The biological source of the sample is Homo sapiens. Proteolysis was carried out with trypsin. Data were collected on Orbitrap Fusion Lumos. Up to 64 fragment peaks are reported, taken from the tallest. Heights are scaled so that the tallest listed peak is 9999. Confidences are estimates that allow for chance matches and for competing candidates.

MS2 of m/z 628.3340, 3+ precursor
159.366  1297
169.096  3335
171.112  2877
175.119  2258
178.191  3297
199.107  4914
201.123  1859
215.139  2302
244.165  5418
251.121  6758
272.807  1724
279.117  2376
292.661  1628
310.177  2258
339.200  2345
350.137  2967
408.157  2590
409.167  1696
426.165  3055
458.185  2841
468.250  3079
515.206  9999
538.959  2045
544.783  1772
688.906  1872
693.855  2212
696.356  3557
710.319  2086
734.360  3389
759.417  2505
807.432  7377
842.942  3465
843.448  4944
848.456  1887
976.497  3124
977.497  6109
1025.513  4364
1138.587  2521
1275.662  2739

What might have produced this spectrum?
TPAPLQHLDTLLDGTYK
Probability correct: 99%
Also possible: -

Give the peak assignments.
171.112 a_2, 199.107 b_2, 310.177 y_2, 339.200 internal-PLQ, 468.250 y_4, 693.855 y_12-17^2, 696.356 y_6, 807.432 y_14^2, 842.942 y_15^2, 843.448 y_15^2 iso1, 1025.513 y_9, 1138.587 y_10, 1275.662 y_11

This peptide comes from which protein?
Protein PTHB1 (BBS9, Q3SYG4), residues 688 to 704.

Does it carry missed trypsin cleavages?
The peptide contains none.

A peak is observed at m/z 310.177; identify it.
The signal at m/z 310.177 is annotated y_2: the last 2 residues (YK), charge 1+.